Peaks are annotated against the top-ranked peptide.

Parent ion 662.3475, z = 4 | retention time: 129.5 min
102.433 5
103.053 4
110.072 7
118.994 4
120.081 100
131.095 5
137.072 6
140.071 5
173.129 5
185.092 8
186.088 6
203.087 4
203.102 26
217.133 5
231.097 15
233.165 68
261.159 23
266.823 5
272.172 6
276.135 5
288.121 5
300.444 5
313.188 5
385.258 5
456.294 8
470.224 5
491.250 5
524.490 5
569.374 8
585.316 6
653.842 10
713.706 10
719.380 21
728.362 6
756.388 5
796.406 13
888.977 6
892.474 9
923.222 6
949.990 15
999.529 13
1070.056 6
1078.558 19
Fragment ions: y2 +PR = 272.172; y3 +L = 385.258; y4 +A = 456.294; y5 +L = 569.374; y10(2+) = 585.316; y11(2+) +H = 653.842; y15(2+) = 892.474; y16(2+) +D = 949.990; y17(2+) +V = 999.529; y19(2+) +GT = 1078.558; y19(3+) = 719.380; b2 +FL = 261.159; b4 +TE = 491.250; y19-17(2+) = 1070.056; a2 = 233.165; internal-TE-28 = 203.102; internal-TE = 231.097; imm. H = 110.072; imm. F = 120.081
Leading candidate: FLTEGTVDINHLHDKNQDLALPR
Probability: 0.99
Mods: none | Elemental formula: C116H184N34O37 | Calculated mass: 2645.3562 Da | Precursor mass error: +1.8 ppm | Explained intensity: 73% | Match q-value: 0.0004 | Species: Physcomitrium patens | Precursor neutral mass: 2645.361 Da

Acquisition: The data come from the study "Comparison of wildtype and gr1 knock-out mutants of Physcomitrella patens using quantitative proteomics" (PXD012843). Source species: Physcomitrium patens. Sample conditions: material: protonema; treatment: low light; mixed genotypes: wild type background (plastid roGFP2 sensor line) and gr1 knockout. Proteolysis was carried out with trypsin. Spectra were acquired by HCD fragmentation; the instrument was Q Exactive.